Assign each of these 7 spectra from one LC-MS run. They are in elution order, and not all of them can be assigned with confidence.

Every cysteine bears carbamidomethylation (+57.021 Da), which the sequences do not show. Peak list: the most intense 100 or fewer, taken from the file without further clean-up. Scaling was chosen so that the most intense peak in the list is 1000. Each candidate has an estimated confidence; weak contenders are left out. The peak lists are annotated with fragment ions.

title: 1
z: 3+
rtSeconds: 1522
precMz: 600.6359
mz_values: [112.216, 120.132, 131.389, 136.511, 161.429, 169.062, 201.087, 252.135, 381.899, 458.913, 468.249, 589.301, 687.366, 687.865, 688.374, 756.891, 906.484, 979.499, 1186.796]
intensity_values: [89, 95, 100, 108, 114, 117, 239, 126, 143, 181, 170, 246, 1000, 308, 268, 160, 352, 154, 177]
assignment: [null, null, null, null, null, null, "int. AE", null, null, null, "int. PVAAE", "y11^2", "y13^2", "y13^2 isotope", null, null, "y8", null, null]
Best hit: EPAEPVAAEPKQSGSFR
Estimated probability: 0.60

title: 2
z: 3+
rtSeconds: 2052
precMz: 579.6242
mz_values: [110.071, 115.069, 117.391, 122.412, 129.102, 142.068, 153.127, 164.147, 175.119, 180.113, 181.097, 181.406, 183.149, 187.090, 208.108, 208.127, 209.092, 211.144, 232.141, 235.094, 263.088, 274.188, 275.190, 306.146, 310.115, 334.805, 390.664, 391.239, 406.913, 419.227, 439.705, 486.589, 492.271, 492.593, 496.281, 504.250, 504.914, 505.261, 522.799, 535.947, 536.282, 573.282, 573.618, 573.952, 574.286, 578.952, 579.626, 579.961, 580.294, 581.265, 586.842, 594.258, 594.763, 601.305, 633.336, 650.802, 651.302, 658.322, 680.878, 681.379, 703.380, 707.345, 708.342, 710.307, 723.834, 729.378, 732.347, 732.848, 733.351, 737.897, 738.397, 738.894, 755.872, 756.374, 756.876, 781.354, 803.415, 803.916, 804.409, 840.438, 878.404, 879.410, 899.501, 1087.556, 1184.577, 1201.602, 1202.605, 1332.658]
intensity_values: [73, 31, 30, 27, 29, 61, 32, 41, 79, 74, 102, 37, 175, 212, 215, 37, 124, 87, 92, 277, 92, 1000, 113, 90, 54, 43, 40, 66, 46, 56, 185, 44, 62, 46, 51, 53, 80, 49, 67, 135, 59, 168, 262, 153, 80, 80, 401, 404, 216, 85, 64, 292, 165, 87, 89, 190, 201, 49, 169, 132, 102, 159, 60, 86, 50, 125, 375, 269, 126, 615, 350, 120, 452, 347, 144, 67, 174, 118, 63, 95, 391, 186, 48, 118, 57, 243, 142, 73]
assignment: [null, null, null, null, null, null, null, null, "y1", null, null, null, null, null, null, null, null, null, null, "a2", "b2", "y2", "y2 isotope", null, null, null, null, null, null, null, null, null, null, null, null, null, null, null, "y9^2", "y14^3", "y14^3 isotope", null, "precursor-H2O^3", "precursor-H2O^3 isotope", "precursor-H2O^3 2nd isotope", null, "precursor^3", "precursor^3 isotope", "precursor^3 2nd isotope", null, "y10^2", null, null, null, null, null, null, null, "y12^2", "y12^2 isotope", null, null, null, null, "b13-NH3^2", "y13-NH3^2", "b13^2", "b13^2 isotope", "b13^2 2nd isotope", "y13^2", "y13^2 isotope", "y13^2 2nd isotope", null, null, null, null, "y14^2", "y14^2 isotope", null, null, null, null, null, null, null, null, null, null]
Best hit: MMNGMKLSGREIDVR
Estimated probability: 0.99

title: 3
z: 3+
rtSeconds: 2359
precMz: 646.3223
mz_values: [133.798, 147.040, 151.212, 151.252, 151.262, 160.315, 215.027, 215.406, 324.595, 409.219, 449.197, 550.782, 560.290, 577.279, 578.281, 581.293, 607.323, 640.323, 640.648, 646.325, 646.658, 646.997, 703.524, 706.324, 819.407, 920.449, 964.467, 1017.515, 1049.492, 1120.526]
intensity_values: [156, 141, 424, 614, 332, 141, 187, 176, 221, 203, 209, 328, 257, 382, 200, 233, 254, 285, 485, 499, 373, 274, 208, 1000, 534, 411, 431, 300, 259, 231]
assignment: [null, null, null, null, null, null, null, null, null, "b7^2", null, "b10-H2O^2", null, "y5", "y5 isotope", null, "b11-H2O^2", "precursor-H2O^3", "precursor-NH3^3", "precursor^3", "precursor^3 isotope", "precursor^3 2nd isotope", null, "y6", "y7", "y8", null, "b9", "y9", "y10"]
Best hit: RQGKFEAAETLEEAAMR
Estimated probability: 0.90

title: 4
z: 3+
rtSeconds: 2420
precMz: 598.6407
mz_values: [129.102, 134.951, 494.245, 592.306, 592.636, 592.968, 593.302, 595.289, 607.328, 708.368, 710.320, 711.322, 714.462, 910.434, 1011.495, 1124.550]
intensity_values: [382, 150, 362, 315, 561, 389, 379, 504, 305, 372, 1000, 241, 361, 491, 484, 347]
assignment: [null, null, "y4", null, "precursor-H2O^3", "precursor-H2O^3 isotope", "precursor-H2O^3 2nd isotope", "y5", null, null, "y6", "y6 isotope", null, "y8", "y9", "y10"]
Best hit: QDLQGKITSLDTSTMR
Estimated probability: 0.90

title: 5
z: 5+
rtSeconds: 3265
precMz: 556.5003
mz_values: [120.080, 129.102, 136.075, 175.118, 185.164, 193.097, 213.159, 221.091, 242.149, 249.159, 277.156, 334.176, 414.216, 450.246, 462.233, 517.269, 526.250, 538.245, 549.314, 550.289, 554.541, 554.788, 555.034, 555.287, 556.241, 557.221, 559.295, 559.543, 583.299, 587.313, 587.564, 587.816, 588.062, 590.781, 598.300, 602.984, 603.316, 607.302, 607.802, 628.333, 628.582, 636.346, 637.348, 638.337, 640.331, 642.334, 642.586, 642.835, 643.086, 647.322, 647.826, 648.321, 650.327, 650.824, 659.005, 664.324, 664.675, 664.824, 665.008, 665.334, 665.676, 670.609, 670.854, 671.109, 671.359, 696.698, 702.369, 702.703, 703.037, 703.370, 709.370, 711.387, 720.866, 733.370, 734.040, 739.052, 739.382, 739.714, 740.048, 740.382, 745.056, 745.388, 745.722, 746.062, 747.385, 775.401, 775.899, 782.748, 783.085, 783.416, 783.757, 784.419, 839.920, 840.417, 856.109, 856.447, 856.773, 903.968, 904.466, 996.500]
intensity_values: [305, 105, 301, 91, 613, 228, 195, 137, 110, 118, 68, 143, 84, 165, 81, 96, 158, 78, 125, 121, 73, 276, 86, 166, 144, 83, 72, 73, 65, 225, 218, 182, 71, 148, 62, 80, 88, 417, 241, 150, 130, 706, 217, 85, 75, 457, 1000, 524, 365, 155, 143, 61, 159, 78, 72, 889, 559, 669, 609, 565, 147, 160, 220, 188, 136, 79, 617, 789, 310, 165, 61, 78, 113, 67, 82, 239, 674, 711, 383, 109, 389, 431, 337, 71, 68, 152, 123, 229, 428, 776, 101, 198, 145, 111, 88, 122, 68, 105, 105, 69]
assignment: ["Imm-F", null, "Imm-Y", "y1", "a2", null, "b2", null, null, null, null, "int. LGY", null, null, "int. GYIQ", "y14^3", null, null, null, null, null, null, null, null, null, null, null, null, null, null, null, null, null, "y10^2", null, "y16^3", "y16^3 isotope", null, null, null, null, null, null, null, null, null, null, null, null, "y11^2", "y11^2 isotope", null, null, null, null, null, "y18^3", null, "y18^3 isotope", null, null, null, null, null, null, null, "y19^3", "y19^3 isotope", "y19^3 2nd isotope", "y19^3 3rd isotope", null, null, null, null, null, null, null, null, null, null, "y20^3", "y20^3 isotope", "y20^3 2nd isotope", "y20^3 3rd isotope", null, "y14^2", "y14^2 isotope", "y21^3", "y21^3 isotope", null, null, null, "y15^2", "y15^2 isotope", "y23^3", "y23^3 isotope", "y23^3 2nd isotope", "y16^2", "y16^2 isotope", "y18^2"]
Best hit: VLGYIQLGQKEGAKLLCGGERFGER
Estimated probability: 0.99
Further peaks fit a co-eluting peptide: YLHLAREDTNNLFSVQFR [z=4] - b2 277.156, b3 414.216, y3 450.246, y4 549.314, y5 636.346, y6 783.416

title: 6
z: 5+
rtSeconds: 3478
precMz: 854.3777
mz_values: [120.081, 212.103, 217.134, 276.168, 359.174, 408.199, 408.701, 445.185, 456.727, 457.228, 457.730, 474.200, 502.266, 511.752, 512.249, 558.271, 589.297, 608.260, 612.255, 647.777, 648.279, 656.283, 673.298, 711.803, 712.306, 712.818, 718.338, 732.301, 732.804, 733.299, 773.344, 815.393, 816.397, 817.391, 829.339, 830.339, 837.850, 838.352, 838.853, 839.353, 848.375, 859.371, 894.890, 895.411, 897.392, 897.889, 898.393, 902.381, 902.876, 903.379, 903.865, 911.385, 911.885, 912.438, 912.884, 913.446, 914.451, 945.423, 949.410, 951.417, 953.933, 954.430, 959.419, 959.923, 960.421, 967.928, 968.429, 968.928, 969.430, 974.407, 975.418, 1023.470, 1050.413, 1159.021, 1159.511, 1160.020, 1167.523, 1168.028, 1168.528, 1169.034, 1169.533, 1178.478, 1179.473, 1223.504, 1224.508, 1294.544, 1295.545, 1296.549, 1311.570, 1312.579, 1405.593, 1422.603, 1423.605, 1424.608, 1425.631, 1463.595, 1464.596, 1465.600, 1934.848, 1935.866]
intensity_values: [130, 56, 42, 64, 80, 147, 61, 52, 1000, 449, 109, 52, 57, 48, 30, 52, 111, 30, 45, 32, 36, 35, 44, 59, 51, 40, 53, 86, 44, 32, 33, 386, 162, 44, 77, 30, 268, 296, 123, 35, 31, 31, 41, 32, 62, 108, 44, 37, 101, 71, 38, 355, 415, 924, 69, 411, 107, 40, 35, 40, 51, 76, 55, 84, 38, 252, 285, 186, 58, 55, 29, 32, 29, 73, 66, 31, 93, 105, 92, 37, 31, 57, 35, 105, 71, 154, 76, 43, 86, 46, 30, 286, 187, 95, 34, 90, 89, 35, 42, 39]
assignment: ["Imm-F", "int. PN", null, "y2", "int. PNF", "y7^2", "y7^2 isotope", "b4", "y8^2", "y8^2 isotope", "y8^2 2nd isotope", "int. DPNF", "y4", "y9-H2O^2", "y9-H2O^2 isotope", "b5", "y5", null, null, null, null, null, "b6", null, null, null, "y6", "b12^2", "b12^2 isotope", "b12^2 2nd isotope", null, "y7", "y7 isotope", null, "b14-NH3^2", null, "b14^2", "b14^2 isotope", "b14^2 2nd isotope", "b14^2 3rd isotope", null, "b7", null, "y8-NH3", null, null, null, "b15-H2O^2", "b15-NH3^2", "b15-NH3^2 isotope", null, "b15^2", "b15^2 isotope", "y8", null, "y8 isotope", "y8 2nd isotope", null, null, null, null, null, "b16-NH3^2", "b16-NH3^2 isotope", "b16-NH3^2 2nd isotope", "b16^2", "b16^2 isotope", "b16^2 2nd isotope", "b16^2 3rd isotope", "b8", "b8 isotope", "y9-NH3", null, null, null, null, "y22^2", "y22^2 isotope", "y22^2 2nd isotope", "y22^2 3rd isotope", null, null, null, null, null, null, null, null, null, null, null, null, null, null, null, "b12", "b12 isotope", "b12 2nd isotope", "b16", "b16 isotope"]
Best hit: GSYHLDWDKMDDPNFIPFGGDTKSGCSEAQPPESPETR
Estimated probability: 0.99

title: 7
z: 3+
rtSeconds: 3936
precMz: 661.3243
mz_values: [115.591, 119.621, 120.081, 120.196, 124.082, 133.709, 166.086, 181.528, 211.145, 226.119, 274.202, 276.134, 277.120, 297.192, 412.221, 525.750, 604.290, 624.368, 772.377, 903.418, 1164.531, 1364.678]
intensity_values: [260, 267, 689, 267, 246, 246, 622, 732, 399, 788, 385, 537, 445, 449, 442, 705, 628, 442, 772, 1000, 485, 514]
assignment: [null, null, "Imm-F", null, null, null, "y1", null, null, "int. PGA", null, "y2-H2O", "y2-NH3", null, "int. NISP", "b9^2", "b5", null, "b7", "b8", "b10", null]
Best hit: GQRFDPAMFNISPGAVQF
Estimated probability: 0.90

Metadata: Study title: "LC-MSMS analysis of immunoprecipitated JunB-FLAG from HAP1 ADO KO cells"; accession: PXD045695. Sample species: Homo sapiens. Recorded for this sample: strain: HAP1; material: cells; genotype: ADO knockout, transfected with JUNB-FLAG plasmid; health: chronic myelogenous leukemia derived cell line; treatment: non-targeting control siRNA; dose: 25 nM siRNA; medium: IMDM; extract: JUNB-FLAG immunoprecipitation (Flag-Trap), Arg-C digest. Spectra from Orbitrap Eclipse, fragmentation method HCD.